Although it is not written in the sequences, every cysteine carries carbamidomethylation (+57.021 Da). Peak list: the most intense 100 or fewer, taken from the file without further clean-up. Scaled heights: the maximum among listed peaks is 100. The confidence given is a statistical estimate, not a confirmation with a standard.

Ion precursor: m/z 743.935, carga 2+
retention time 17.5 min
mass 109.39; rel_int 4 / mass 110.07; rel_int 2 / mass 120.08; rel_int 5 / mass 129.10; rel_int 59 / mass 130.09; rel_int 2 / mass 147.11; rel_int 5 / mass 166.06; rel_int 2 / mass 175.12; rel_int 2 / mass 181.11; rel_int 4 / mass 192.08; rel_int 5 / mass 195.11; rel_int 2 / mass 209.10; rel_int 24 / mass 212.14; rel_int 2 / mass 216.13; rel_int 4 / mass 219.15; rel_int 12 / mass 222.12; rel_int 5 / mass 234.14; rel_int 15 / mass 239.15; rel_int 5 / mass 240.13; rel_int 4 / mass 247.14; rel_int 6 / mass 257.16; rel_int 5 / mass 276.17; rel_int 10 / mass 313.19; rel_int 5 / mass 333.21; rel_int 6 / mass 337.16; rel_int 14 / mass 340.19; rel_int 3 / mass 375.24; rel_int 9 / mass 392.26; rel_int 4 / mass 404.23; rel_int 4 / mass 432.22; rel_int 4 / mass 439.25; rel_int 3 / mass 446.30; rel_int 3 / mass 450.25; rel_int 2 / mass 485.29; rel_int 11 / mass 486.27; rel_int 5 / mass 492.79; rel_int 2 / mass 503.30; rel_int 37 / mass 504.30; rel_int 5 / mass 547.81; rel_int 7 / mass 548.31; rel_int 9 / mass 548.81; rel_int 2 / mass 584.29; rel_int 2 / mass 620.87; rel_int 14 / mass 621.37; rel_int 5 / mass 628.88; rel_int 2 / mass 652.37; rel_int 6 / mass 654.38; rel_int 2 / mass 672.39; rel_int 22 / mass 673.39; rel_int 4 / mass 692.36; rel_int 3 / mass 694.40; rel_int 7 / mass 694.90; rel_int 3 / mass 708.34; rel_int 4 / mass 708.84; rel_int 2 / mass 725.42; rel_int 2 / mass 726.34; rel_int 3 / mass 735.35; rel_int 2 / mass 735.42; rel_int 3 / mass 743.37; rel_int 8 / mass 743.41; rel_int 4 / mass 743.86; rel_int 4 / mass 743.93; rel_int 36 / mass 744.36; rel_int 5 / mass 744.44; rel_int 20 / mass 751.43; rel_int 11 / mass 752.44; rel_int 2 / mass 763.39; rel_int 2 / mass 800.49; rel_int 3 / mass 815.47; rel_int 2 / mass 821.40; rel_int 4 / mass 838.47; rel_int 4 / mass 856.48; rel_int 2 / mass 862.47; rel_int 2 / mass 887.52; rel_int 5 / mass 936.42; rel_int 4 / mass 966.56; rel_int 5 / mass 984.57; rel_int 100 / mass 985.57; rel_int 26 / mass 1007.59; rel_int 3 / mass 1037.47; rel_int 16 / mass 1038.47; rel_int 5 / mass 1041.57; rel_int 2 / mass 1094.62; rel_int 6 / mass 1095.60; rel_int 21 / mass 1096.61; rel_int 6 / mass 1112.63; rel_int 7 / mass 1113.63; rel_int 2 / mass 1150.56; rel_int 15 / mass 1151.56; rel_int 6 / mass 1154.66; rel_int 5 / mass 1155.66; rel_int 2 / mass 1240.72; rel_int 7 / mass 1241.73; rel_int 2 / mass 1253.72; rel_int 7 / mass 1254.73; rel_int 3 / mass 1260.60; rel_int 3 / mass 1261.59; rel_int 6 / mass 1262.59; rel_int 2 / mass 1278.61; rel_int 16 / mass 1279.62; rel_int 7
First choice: VFKQPSKPEIVSK
Assignment confidence: 0.99
Modified residues: none
Molecular formula: C69H115N17O19
Intensity explained: 71%
Cleavages seen: 11 of 12
Protein's organism: Homo sapiens
Residues the ladder does not order: P8-E9
Peak assignments:
imm. F 120.08
y1-H2O 129.10
y1-NH3 130.09
y1 147.11
y2-H2O 216.13
a2 219.15
y2 234.14
b2 247.14
int KQ 257.16
int FK 276.17
int PSK 313.19
y3 333.21
int PEI 340.19
b3 375.24
int FKQ 404.23
int PEIV 439.25
y4 446.30
b4-H2O 485.29
b4-NH3 486.27
y9^2 492.79
b4 503.30
b4+i 504.30
y10-H2O^2 547.81
y10-NH3^2 548.31
y10-NH3^2+i 548.81
y11^2 620.87
y11^2+i 621.37
int PSKPEI 652.37
y6-H2O 654.38
y6 672.39
y6+i 673.39
y12^2 694.40
y12^2+i 694.90
prec-NH3^2 735.42
prec^2 743.93
prec^2+i 744.44
y7 800.49
b7 815.47
y8 887.52
y9-H2O 966.56
y9 984.57
y9+i 985.57
b9 1041.57
y10-H2O 1094.62
y10-NH3 1095.60
y10-NH3+i 1096.61
y10 1112.63
y10+i 1113.63
b10 1154.66
b10+i 1155.66
y11 1240.72
y11+i 1241.73
b11 1253.72
b11+i 1254.73

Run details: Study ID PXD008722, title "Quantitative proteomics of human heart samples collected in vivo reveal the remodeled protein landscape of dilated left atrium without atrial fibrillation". Source species: Homo sapiens. Sample details: material: right atrium biopsy; clinical group: mitral valve regurgitation; fraction: 9. Enzymatic digestion was performed using trypsin. The spectra come from Q Exactive, and fragmentation was by HCD.